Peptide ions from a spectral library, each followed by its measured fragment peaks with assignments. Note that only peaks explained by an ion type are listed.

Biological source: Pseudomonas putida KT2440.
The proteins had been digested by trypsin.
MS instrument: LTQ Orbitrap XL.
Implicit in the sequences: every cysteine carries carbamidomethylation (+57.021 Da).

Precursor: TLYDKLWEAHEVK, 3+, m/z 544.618
129.102 / 39 "y1-H2O"; 136.075 / 12 "immonium Y"; 147.112 / 13 "y1"
159.091 / 2 "immonium W"; 187.143 / 100 "a2"; 215.138 / 14 "b2"
246.180 / 7 "y2"; 520.274 / 8 "internal LYDK"; 570.313 / 5 "y9 2+"
583.321 / 4 "y5"; 627.821 / 2 "y10 2+"; 709.356 / 28 "y11 2+"
712.358 / 9 "y6"; 898.436 / 18 "y7"; 1011.515 / 6 "y8"
Confidence: 99%

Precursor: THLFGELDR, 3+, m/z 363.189
84.045 / 10 "immonium E-H2O"; 86.097 / 100 "immonium L/I"; 102.055 / 16 "immonium E"
110.071 / 10 "immonium H"; 120.081 / 56 "immonium F"; 175.119 / 29 "y1"
239.113 / 14 "b2"; 290.145 / 19 "y2"; 352.196 / 11 "b3"
403.229 / 16 "y3"
Confidence: 99%